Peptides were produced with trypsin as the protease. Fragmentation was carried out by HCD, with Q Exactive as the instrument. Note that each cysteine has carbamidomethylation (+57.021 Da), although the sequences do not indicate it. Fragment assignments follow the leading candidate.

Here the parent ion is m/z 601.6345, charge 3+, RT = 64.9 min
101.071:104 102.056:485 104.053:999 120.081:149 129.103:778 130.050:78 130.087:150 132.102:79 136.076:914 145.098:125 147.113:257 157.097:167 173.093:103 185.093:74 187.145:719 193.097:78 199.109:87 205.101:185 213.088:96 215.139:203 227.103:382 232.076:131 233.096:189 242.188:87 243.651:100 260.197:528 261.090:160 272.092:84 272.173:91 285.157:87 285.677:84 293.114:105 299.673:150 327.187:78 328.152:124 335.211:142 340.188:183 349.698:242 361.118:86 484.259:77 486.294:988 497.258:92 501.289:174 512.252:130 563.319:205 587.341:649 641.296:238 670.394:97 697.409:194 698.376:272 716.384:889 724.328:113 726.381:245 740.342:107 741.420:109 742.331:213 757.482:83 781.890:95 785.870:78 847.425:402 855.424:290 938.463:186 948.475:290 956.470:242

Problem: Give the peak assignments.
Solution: 147.113 y1; 260.197 y2; 486.294 y4; 243.651 y4(2+); 587.341 y5; 716.384 y6; 847.425 y7; 948.475 y8; 215.139 b2; 563.319 b5; 726.381 b6; 855.424 b7; 956.470 b8; 129.103 y1-18; 130.087 y1-17; 242.188 y2-18; 698.376 y6-18; 785.870 y13-18(2+); 938.463 b8-18; 187.145 a2; 199.109 int(TP); 205.101 int(TM-28); 227.103 int(PE); 233.096 int(TM); 261.090 int(ME); 293.114 int(YE); 328.152 int(ETP); 340.188 int(PEL); 512.252 int(KGYY); 102.056 Imm-E; 104.053 Imm-M; 136.076 Imm-Y

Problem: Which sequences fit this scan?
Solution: TLKGYYETMETPELK
Est. probability: 99%

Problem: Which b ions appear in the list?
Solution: b2, b5, b6, b7 and b8.

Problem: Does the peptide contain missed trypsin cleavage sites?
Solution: 1, located after K3.